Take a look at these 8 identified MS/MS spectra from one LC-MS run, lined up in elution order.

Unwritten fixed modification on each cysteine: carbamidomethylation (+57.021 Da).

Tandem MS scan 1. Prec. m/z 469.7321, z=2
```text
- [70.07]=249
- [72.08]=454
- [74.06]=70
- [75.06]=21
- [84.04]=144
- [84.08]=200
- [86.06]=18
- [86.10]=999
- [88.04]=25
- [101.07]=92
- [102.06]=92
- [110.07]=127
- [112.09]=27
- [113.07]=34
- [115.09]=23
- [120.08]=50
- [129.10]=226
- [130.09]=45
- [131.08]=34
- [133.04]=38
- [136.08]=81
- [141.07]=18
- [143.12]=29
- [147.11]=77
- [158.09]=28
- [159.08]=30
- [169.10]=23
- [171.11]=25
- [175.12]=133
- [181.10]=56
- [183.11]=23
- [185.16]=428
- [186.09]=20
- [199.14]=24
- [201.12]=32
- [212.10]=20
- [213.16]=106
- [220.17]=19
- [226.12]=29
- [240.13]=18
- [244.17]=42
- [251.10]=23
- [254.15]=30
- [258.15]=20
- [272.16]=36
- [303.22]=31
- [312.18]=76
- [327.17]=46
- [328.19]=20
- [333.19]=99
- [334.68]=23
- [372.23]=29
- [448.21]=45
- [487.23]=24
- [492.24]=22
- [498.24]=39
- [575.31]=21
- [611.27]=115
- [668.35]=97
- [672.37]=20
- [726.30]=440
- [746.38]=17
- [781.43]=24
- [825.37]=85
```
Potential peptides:
1. LVDYDSAR | 0.99
Annotation:
```text
- [70.07]=249 ?
- [72.08]=454 imm(V)
- [74.06]=70 ?
- [75.06]=21 ?
- [84.04]=144 ?
- [84.08]=200 ?
- [86.06]=18 ?
- [86.10]=999 imm(L/I)
- [88.04]=25 imm(D)
- [101.07]=92 ?
- [102.06]=92 ?
- [110.07]=127 ?
- [112.09]=27 imm(R-NH3)
- [113.07]=34 ?
- [115.09]=23 ?
- [120.08]=50 ?
- [129.10]=226 ?
- [130.09]=45 ?
- [131.08]=34 int(SA-CO)
- [133.04]=38 ?
- [136.08]=81 imm(Y)
- [141.07]=18 int(SA-H2O)
- [143.12]=29 ?
- [147.11]=77 ?
- [158.09]=28 y1-NH3
- [159.08]=30 int(SA)
- [169.10]=23 ?
- [171.11]=25 ?
- [175.12]=133 y1
- [181.10]=56 ?
- [183.11]=23 ?
- [185.16]=428 a2
- [186.09]=20 ?
- [199.14]=24 ?
- [201.12]=32 ?
- [212.10]=20 ?
- [213.16]=106 b2
- [220.17]=19 ?
- [226.12]=29 ?
- [240.13]=18 ?
- [244.17]=42 ?
- [251.10]=23 ?
- [254.15]=30 ?
- [258.15]=20 ?
- [272.16]=36 ?
- [303.22]=31 ?
- [312.18]=76 ?
- [327.17]=46 ?
- [328.19]=20 b3
- [333.19]=99 y3
- [334.68]=23 ?
- [372.23]=29 ?
- [448.21]=45 y4
- [487.23]=24 ?
- [492.24]=22 ?
- [498.24]=39 ?
- [575.31]=21 ?
- [611.27]=115 y5
- [668.35]=97 ?
- [672.37]=20 ?
- [726.30]=440 y6
- [746.38]=17 ?
- [781.43]=24 ?
- [825.37]=85 y7
```

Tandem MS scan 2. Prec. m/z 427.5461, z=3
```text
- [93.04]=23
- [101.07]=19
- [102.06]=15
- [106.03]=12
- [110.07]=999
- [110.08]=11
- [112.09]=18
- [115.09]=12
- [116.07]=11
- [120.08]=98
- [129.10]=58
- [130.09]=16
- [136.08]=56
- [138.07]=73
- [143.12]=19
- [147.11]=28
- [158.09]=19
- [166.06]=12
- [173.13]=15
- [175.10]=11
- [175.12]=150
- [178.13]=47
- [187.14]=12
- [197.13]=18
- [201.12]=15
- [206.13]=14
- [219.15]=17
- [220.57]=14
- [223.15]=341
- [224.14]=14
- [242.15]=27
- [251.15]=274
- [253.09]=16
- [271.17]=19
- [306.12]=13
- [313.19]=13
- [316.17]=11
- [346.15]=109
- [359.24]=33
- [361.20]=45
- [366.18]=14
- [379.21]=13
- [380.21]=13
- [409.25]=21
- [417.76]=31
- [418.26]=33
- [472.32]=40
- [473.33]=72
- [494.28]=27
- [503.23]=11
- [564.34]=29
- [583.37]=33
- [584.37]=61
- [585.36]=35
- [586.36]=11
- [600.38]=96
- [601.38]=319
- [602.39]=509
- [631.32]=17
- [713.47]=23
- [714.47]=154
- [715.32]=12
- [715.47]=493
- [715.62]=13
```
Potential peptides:
1. HDLHFHFTAR | 0.98
Annotation:
```text
- [93.04]=23 ?
- [101.07]=19 ?
- [102.06]=15 ?
- [106.03]=12 ?
- [110.07]=999 imm(H)
- [110.08]=11 ?
- [112.09]=18 imm(R-NH3)
- [115.09]=12 ?
- [116.07]=11 ?
- [120.08]=98 imm(F)
- [129.10]=58 ?
- [130.09]=16 ?
- [136.08]=56 ?
- [138.07]=73 ?
- [143.12]=19 ?
- [147.11]=28 ?
- [158.09]=19 y1-NH3
- [166.06]=12 ?
- [173.13]=15 ?
- [175.10]=11 ?
- [175.12]=150 y1
- [178.13]=47 ?
- [187.14]=12 ?
- [197.13]=18 ?
- [201.12]=15 ?
- [206.13]=14 ?
- [219.15]=17 ?
- [220.57]=14 ?
- [223.15]=341 ?
- [224.14]=14 ?
- [242.15]=27 ?
- [251.15]=274 ?
- [253.09]=16 b2
- [271.17]=19 ?
- [306.12]=13 ?
- [313.19]=13 ?
- [316.17]=11 y5 2+
- [346.15]=109 ?
- [359.24]=33 ?
- [361.20]=45 ?
- [366.18]=14 b3
- [379.21]=13 ?
- [380.21]=13 ?
- [409.25]=21 ?
- [417.76]=31 ?
- [418.26]=33 ?
- [472.32]=40 ?
- [473.33]=72 ?
- [494.28]=27 y4
- [503.23]=11 b4
- [564.34]=29 ?
- [583.37]=33 ?
- [584.37]=61 ?
- [585.36]=35 ?
- [586.36]=11 ?
- [600.38]=96 ?
- [601.38]=319 ?
- [602.39]=509 ?
- [631.32]=17 y5
- [713.47]=23 ?
- [714.47]=154 ?
- [715.32]=12 ?
- [715.47]=493 ?
- [715.62]=13 ?
```

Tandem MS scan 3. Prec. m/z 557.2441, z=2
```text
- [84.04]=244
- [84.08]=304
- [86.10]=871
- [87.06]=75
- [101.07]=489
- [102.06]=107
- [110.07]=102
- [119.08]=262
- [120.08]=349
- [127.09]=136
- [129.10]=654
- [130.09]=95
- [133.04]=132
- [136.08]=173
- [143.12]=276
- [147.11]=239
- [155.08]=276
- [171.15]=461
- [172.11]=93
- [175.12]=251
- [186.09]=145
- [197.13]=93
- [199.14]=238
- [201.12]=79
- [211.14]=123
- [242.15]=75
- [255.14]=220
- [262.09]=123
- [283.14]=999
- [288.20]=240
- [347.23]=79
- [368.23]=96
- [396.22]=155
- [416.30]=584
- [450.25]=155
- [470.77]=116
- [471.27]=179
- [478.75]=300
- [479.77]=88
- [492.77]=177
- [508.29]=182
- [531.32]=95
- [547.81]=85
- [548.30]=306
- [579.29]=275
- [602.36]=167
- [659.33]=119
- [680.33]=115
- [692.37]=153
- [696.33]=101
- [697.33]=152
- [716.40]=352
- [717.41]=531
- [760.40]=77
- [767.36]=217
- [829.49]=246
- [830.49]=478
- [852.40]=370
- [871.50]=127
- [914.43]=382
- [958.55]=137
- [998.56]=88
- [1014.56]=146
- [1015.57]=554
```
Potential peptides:
1. TCCLEGAFR | 0.99
Annotation:
```text
- [84.04]=244 imm(E-H2O)
- [84.08]=304 ?
- [86.10]=871 imm(L/I)
- [87.06]=75 ?
- [101.07]=489 ?
- [102.06]=107 imm(E)
- [110.07]=102 ?
- [119.08]=262 ?
- [120.08]=349 imm(F)
- [127.09]=136 ?
- [129.10]=654 ?
- [130.09]=95 ?
- [133.04]=132 imm(C(cam))
- [136.08]=173 ?
- [143.12]=276 ?
- [147.11]=239 ?
- [155.08]=276 ?
- [171.15]=461 ?
- [172.11]=93 ?
- [175.12]=251 y1
- [186.09]=145 ?
- [197.13]=93 ?
- [199.14]=238 ?
- [201.12]=79 ?
- [211.14]=123 ?
- [242.15]=75 ?
- [255.14]=220 ?
- [262.09]=123 b2
- [283.14]=999 ?
- [288.20]=240 ?
- [347.23]=79 ?
- [368.23]=96 ?
- [396.22]=155 ?
- [416.30]=584 ?
- [450.25]=155 y4
- [470.77]=116 ?
- [471.27]=179 ?
- [478.75]=300 ?
- [479.77]=88 ?
- [492.77]=177 ?
- [508.29]=182 ?
- [531.32]=95 ?
- [547.81]=85 ?
- [548.30]=306 ?
- [579.29]=275 y5
- [602.36]=167 ?
- [659.33]=119 ?
- [680.33]=115 ?
- [692.37]=153 y6
- [696.33]=101 ?
- [697.33]=152 ?
- [716.40]=352 ?
- [717.41]=531 ?
- [760.40]=77 ?
- [767.36]=217 ?
- [829.49]=246 ?
- [830.49]=478 ?
- [852.40]=370 y7
- [871.50]=127 ?
- [914.43]=382 ?
- [958.55]=137 ?
- [998.56]=88 ?
- [1014.56]=146 ?
- [1015.57]=554 ?
```

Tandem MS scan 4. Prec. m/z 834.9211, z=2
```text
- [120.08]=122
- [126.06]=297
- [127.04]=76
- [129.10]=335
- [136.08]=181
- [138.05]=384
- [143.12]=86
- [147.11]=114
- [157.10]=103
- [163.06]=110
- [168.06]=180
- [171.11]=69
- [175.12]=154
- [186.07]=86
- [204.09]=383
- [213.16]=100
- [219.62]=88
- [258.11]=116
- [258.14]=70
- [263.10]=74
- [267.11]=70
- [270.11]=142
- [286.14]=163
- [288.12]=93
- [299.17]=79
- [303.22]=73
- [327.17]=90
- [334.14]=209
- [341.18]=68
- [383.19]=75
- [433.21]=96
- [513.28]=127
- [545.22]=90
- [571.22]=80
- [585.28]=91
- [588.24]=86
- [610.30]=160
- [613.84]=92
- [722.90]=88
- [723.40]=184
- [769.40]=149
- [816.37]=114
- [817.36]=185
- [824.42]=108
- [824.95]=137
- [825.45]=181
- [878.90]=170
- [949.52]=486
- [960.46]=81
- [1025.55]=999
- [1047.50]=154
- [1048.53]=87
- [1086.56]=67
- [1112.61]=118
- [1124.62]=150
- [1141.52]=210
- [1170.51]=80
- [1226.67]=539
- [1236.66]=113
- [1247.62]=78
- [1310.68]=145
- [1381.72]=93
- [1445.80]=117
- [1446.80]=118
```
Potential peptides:
1. ASEAGEVPFNHEILR | 0.90
Annotation:
```text
- [120.08]=122 imm(F)
- [126.06]=297 ?
- [127.04]=76 ?
- [129.10]=335 ?
- [136.08]=181 ?
- [138.05]=384 ?
- [143.12]=86 ?
- [147.11]=114 ?
- [157.10]=103 ?
- [163.06]=110 ?
- [168.06]=180 ?
- [171.11]=69 ?
- [175.12]=154 y1
- [186.07]=86 ?
- [204.09]=383 ?
- [213.16]=100 ?
- [219.62]=88 ?
- [258.11]=116 int(EAG)
- [258.14]=70 ?
- [263.10]=74 ?
- [267.11]=70 ?
- [270.11]=142 b3-H2O
- [286.14]=163 int(GEV)
- [288.12]=93 b3
- [299.17]=79 ?
- [303.22]=73 ?
- [327.17]=90 ?
- [334.14]=209 ?
- [341.18]=68 ?
- [383.19]=75 int(GEVP)
- [433.21]=96 ?
- [513.28]=127 y8 2+
- [545.22]=90 b6
- [571.22]=80 ?
- [585.28]=91 ?
- [588.24]=86 ?
- [610.30]=160 ?
- [613.84]=92 ?
- [722.90]=88 ?
- [723.40]=184 ?
- [769.40]=149 ?
- [816.37]=114 ?
- [817.36]=185 ?
- [824.42]=108 ?
- [824.95]=137 ?
- [825.45]=181 ?
- [878.90]=170 ?
- [949.52]=486 ?
- [960.46]=81 ?
- [1025.55]=999 y8
- [1047.50]=154 ?
- [1048.53]=87 ?
- [1086.56]=67 ?
- [1112.61]=118 ?
- [1124.62]=150 y9
- [1141.52]=210 ?
- [1170.51]=80 ?
- [1226.67]=539 ?
- [1236.66]=113 ?
- [1247.62]=78 ?
- [1310.68]=145 y11
- [1381.72]=93 y12
- [1445.80]=117 ?
- [1446.80]=118 ?
```

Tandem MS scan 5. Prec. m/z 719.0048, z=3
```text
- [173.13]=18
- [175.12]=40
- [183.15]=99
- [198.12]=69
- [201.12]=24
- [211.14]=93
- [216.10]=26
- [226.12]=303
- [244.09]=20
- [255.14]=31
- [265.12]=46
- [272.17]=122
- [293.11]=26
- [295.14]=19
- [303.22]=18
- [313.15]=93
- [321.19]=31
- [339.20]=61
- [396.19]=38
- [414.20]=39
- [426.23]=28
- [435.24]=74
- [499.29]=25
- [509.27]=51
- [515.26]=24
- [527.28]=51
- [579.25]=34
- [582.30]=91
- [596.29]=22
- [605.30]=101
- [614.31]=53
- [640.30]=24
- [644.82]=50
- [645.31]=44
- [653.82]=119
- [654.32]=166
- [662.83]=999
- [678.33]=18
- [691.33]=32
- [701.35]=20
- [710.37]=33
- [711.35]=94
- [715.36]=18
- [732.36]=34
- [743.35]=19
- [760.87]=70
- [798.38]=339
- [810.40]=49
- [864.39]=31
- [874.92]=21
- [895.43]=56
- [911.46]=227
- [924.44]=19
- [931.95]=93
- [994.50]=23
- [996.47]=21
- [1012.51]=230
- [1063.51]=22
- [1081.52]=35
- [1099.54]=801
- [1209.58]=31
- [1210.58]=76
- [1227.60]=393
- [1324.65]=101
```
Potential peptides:
1. YENEVLQLEEDERFEGR | 0.90
Annotation:
```text
- [173.13]=18 ?
- [175.12]=40 y1
- [183.15]=99 ?
- [198.12]=69 ?
- [201.12]=24 ?
- [211.14]=93 ?
- [216.10]=26 ?
- [226.12]=303 ?
- [244.09]=20 ?
- [255.14]=31 ?
- [265.12]=46 a2
- [272.17]=122 ?
- [293.11]=26 b2
- [295.14]=19 ?
- [303.22]=18 ?
- [313.15]=93 ?
- [321.19]=31 ?
- [339.20]=61 ?
- [396.19]=38 ?
- [414.20]=39 ?
- [426.23]=28 ?
- [435.24]=74 ?
- [499.29]=25 ?
- [509.27]=51 ?
- [515.26]=24 ?
- [527.28]=51 ?
- [579.25]=34 ?
- [582.30]=91 ?
- [596.29]=22 ?
- [605.30]=101 ?
- [614.31]=53 ?
- [640.30]=24 y10 2+
- [644.82]=50 ?
- [645.31]=44 ?
- [653.82]=119 ?
- [654.32]=166 ?
- [662.83]=999 ?
- [678.33]=18 ?
- [691.33]=32 ?
- [701.35]=20 ?
- [710.37]=33 ?
- [711.35]=94 ?
- [715.36]=18 ?
- [732.36]=34 ?
- [743.35]=19 ?
- [760.87]=70 y12 2+
- [798.38]=339 ?
- [810.40]=49 y13 2+
- [864.39]=31 ?
- [874.92]=21 y14 2+
- [895.43]=56 ?
- [911.46]=227 ?
- [924.44]=19 ?
- [931.95]=93 y15 2+
- [994.50]=23 ?
- [996.47]=21 y16 2+
- [1012.51]=230 ?
- [1063.51]=22 ?
- [1081.52]=35 ?
- [1099.54]=801 ?
- [1209.58]=31 ?
- [1210.58]=76 ?
- [1227.60]=393 ?
- [1324.65]=101 ?
```
Probable second peptide in the scan: IPQSTLSEFYPR/2 at m/z 719.37, with b2 211.14 | y2 272.17 | b3 339.20 | b4 426.23 | y3 435.24 | b5 527.28 | y4 582.30 | y5 711.35 | y6 798.38 | y7 911.46 | y8 1012.51 | y9 1099.54 | y10 1227.60 | y11 1324.65

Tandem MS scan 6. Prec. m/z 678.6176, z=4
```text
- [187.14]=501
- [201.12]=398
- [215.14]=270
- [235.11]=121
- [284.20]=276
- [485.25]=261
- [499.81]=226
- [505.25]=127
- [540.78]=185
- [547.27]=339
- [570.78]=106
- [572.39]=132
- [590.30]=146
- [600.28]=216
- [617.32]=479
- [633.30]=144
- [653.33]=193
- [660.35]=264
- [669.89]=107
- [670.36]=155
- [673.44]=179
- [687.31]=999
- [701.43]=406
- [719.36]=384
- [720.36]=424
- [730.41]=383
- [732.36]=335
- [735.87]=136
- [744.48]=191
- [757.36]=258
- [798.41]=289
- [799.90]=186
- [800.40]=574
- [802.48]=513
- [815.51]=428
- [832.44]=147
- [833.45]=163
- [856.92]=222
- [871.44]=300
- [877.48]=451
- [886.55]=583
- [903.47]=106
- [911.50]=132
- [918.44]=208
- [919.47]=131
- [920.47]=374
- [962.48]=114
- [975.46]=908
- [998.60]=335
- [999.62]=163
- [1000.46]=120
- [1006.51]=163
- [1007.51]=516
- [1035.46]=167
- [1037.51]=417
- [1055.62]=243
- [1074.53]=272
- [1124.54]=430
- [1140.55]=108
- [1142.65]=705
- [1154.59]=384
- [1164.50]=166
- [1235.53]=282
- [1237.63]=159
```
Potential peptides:
1. TKEQASHLGGAVFSGAGNIAAATGLVKR | 0.90
Annotation:
```text
- [187.14]=501 ?
- [201.12]=398 ?
- [215.14]=270 ?
- [235.11]=121 ?
- [284.20]=276 ?
- [485.25]=261 ?
- [499.81]=226 ?
- [505.25]=127 b10 2+
- [540.78]=185 b11 2+
- [547.27]=339 ?
- [570.78]=106 ?
- [572.39]=132 y5
- [590.30]=146 b12 2+
- [600.28]=216 ?
- [617.32]=479 ?
- [633.30]=144 ?
- [653.33]=193 ?
- [660.35]=264 ?
- [669.89]=107 ?
- [670.36]=155 ?
- [673.44]=179 y6
- [687.31]=999 ?
- [701.43]=406 ?
- [719.36]=384 ?
- [720.36]=424 ?
- [730.41]=383 ?
- [732.36]=335 ?
- [735.87]=136 b15 2+
- [744.48]=191 y7
- [757.36]=258 ?
- [798.41]=289 ?
- [799.90]=186 b17 2+
- [800.40]=574 ?
- [802.48]=513 ?
- [815.51]=428 y8
- [832.44]=147 ?
- [833.45]=163 ?
- [856.92]=222 b18 2+
- [871.44]=300 ?
- [877.48]=451 ?
- [886.55]=583 y9
- [903.47]=106 ?
- [911.50]=132 ?
- [918.44]=208 ?
- [919.47]=131 ?
- [920.47]=374 ?
- [962.48]=114 ?
- [975.46]=908 ?
- [998.60]=335 ?
- [999.62]=163 y10
- [1000.46]=120 ?
- [1006.51]=163 ?
- [1007.51]=516 ?
- [1035.46]=167 ?
- [1037.51]=417 ?
- [1055.62]=243 ?
- [1074.53]=272 ?
- [1124.54]=430 ?
- [1140.55]=108 ?
- [1142.65]=705 ?
- [1154.59]=384 ?
- [1164.50]=166 ?
- [1235.53]=282 ?
- [1237.63]=159 ?
```
Probable second peptide in the scan: GKENQLQLSCFINQEVK/3 at m/z 679.01, with y5 617.32 | y6 730.41 | b7 798.41 | y7 877.48 | y8 1037.51 | y9 1124.54 | y10 1237.63

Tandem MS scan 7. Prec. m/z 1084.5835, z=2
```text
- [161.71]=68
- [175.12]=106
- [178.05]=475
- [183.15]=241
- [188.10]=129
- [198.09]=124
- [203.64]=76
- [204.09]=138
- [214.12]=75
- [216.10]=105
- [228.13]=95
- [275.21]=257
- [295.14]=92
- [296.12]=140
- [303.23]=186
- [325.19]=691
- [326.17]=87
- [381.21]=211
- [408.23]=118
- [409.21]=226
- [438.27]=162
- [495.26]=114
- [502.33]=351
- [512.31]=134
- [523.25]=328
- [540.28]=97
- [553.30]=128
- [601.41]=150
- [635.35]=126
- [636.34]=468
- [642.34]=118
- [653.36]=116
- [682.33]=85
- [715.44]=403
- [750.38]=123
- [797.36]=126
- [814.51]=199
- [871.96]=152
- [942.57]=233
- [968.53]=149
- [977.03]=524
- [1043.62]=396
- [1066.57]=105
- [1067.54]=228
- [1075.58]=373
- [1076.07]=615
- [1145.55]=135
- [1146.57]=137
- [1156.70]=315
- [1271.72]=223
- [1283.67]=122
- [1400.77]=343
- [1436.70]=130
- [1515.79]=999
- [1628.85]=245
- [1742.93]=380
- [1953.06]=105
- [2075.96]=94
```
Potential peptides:
1. QSPINIDEDLTQVNVNLKK | 0.99
Annotation:
```text
- [161.71]=68 ?
- [175.12]=106 ?
- [178.05]=475 ?
- [183.15]=241 ?
- [188.10]=129 a2
- [198.09]=124 b2-H2O
- [203.64]=76 ?
- [204.09]=138 ?
- [214.12]=75 int(VN)
- [216.10]=105 b2
- [228.13]=95 int(IN)
- [275.21]=257 y2
- [295.14]=92 b3-H2O
- [296.12]=140 b3-NH3
- [303.23]=186 ?
- [325.19]=691 int(PIN)
- [326.17]=87 ?
- [381.21]=211 ?
- [408.23]=118 b4-H2O
- [409.21]=226 b4-NH3
- [438.27]=162 int(PINI)
- [495.26]=114 ?
- [502.33]=351 y4
- [512.31]=134 ?
- [523.25]=328 b5-NH3
- [540.28]=97 b5
- [553.30]=128 int(PINID)
- [601.41]=150 y5
- [635.35]=126 b6-H2O
- [636.34]=468 b6-NH3
- [642.34]=118 ?
- [653.36]=116 b6
- [682.33]=85 ?
- [715.44]=403 y6
- [750.38]=123 b7-H2O
- [797.36]=126 ?
- [814.51]=199 y7
- [871.96]=152 y15 2+
- [942.57]=233 y8
- [968.53]=149 y17-NH3 2+
- [977.03]=524 y17 2+
- [1043.62]=396 y9
- [1066.57]=105 ?
- [1067.54]=228 ?
- [1075.58]=373 parent-H2O 2+
- [1076.07]=615 parent-NH3 2+
- [1145.55]=135 ?
- [1146.57]=137 ?
- [1156.70]=315 y10
- [1271.72]=223 y11
- [1283.67]=122 ?
- [1400.77]=343 y12
- [1436.70]=130 b13-NH3
- [1515.79]=999 y13
- [1628.85]=245 ?
- [1742.93]=380 y15
- [1953.06]=105 y17
- [2075.96]=94 ?
```

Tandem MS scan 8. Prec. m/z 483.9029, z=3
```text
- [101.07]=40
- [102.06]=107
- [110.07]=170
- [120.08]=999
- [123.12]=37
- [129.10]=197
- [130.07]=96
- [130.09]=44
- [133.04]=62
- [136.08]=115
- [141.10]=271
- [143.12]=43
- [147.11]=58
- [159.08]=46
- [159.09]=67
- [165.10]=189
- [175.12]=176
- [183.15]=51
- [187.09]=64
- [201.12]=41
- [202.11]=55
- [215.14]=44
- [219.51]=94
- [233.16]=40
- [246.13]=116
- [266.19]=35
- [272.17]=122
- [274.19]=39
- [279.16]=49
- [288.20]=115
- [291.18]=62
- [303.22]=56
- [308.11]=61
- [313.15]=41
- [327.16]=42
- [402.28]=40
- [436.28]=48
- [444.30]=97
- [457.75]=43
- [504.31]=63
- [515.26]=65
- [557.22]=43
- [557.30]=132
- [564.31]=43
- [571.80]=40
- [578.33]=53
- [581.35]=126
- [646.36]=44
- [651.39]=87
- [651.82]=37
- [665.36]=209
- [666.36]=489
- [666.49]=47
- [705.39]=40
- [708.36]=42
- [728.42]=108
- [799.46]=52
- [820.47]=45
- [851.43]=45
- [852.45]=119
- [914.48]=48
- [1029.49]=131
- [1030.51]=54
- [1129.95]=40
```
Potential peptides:
1. FCIDDAFHGLVR | 0.99
Annotation:
```text
- [101.07]=40 ?
- [102.06]=107 ?
- [110.07]=170 imm(H)
- [120.08]=999 imm(F)
- [123.12]=37 ?
- [129.10]=197 ?
- [130.07]=96 ?
- [130.09]=44 ?
- [133.04]=62 imm(C(cam))
- [136.08]=115 ?
- [141.10]=271 ?
- [143.12]=43 ?
- [147.11]=58 ?
- [159.08]=46 ?
- [159.09]=67 ?
- [165.10]=189 ?
- [175.12]=176 y1
- [183.15]=51 ?
- [187.09]=64 ?
- [201.12]=41 ?
- [202.11]=55 ?
- [215.14]=44 ?
- [219.51]=94 ?
- [233.16]=40 ?
- [246.13]=116 ?
- [266.19]=35 ?
- [272.17]=122 ?
- [274.19]=39 y2
- [279.16]=49 ?
- [288.20]=115 ?
- [291.18]=62 y5 2+
- [303.22]=56 ?
- [308.11]=61 b2
- [313.15]=41 ?
- [327.16]=42 ?
- [402.28]=40 ?
- [436.28]=48 ?
- [444.30]=97 y4
- [457.75]=43 y8 2+
- [504.31]=63 ?
- [515.26]=65 y9 2+
- [557.22]=43 ?
- [557.30]=132 ?
- [564.31]=43 ?
- [571.80]=40 y10 2+
- [578.33]=53 ?
- [581.35]=126 y5
- [646.36]=44 ?
- [651.39]=87 ?
- [651.82]=37 y11 2+
- [665.36]=209 ?
- [666.36]=489 ?
- [666.49]=47 ?
- [705.39]=40 ?
- [708.36]=42 ?
- [728.42]=108 y6
- [799.46]=52 y7
- [820.47]=45 ?
- [851.43]=45 ?
- [852.45]=119 ?
- [914.48]=48 y8
- [1029.49]=131 ?
- [1030.51]=54 ?
- [1129.95]=40 ?
```

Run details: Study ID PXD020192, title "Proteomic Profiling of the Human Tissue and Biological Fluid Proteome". The sample analysed here came from Homo sapiens. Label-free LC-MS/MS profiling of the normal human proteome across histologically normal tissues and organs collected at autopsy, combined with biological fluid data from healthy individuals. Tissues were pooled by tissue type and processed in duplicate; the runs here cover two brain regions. Experimental condition: material: frontal cortex; clinical group: normal. Digest: trypsin. Tandem mass spectra were obtained on Q Exactive HF by means of HCD fragmentation.